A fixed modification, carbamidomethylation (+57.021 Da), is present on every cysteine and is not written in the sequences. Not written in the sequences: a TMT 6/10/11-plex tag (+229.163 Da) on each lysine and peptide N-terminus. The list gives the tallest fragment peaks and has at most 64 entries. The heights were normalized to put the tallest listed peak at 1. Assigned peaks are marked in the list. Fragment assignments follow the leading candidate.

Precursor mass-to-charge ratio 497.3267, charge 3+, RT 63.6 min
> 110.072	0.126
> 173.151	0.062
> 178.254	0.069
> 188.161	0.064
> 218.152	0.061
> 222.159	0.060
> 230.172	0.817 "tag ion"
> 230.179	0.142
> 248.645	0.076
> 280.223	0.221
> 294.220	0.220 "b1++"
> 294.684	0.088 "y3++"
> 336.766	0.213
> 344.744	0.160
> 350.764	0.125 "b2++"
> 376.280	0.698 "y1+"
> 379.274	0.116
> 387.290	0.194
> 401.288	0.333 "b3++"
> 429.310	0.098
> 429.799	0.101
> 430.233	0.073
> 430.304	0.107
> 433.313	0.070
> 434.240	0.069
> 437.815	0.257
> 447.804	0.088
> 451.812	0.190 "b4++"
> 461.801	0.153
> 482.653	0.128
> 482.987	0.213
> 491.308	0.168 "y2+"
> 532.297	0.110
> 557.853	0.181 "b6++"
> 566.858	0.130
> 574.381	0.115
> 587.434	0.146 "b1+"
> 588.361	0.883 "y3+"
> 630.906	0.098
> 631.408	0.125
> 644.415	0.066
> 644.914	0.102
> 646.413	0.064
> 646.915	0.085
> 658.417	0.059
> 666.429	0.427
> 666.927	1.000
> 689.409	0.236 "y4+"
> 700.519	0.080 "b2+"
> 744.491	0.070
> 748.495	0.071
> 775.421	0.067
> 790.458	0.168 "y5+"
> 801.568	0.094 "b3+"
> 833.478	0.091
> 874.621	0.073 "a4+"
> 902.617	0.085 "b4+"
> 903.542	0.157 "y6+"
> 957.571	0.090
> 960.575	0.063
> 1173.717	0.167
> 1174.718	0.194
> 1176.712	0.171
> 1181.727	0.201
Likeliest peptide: KLTTPDK
Match probability: 99%
Modified residues: only the fixed ones; Molecular formula: C59[13C]12H123N12[15N]3O18; Calculated mass: 1488.9484 Da; Intensity explained: 42%; Bonds covered: 6 of 6; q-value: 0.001; Source protein: Probable butyrate:acetyl-CoA coenzyme A-transferase (Dhaf_4529, B8FWN2); Taxon: Desulfitobacterium hafniense; Order taken from the database: none

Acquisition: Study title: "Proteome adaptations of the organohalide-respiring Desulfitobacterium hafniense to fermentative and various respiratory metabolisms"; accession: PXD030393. The specimen is from Desulfitobacterium hafniense DCB-2. The sample was digested using trypsin. For these measurements the instrument was Orbitrap Fusion Lumos and fragmentation was done by HCD.